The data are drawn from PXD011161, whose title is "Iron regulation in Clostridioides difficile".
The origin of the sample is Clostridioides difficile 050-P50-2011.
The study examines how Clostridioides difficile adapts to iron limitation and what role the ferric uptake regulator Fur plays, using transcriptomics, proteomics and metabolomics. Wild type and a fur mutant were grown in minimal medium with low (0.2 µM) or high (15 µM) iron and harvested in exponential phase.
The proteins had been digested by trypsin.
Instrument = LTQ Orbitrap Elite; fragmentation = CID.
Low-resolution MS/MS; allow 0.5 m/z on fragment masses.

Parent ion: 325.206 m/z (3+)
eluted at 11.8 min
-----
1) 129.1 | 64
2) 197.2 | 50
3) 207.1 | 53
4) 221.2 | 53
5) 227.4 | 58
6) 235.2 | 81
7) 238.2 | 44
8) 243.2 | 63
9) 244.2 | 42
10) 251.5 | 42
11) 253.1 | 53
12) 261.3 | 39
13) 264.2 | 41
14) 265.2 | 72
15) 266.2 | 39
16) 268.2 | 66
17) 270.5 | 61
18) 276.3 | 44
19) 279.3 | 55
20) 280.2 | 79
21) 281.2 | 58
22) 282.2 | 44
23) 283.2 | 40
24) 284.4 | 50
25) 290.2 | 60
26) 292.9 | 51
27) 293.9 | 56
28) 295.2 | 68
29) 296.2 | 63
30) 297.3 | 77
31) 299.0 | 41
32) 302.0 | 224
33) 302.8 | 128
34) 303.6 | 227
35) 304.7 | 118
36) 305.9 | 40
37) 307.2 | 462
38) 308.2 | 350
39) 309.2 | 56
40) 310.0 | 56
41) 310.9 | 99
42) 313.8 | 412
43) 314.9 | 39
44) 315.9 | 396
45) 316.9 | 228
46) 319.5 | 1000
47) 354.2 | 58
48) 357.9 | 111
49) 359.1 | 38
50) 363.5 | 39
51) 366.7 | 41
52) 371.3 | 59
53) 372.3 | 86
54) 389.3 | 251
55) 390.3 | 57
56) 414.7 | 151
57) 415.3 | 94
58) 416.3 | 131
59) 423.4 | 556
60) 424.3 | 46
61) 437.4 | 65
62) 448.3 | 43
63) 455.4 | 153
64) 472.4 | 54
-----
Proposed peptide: KIETLNKK - 0.95
Theoretical neutral mass: 972.5968 Da; Matched intensity: 31%; Bond coverage: 4 of 7; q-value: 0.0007; Measured neutral mass: 972.596 Da; Order not fixed by the main ion series: I2-E3, N6-K8
Fragment annotation: y3 = 389.3 | y5^2 = 302.0 | y7^2 = 423.4 | b4 = 472.4 | y3-NH3 = 372.3 | y6-H2O^2 = 357.9 | p-H2O^3 = 319.5 | y3+i = 390.3